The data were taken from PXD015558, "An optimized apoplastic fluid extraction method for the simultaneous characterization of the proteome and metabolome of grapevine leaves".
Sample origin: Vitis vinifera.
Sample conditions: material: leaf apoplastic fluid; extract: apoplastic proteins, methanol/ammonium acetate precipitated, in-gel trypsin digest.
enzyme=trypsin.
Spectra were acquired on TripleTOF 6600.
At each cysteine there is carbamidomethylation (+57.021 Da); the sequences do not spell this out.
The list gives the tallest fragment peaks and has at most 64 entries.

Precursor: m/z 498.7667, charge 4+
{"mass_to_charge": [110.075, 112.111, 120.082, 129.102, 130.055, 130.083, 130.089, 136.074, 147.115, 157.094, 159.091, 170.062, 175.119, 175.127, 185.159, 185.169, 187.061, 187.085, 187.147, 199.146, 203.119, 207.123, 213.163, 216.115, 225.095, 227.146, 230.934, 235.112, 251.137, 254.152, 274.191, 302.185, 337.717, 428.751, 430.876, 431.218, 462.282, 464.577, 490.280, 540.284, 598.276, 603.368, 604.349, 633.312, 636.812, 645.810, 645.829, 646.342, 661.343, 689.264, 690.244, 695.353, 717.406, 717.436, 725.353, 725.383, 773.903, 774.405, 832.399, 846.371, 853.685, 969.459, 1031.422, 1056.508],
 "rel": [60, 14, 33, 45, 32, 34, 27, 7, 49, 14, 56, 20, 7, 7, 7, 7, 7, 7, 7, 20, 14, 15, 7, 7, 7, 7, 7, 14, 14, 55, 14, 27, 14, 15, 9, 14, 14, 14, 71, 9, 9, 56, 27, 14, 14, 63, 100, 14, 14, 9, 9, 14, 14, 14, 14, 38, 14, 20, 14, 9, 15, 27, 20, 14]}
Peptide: (+26)-LNVHLVPHSHDDVGWLK (0.45); or (+26)-INVHLVPHSHDDVGWLK (0.45)
Mass alone cannot separate the I and L versions.
Identified fragments for the first candidate:
112.111 a1+
129.102 y1-H2O+
130.083 y1-NH3+
147.115 y1+
159.091 imm W
254.152 b2+
302.185 b5++
430.876 y11+++
462.282 a4+
490.280 b4+
603.368 b5+
636.812 y11-H2O++
645.810 y11++
689.264 internal PHSHDD
695.353 y12++
717.406 y6+
773.903 b14++
774.405 b14++ isotope
832.399 y7+
969.459 y8+
1056.508 y9+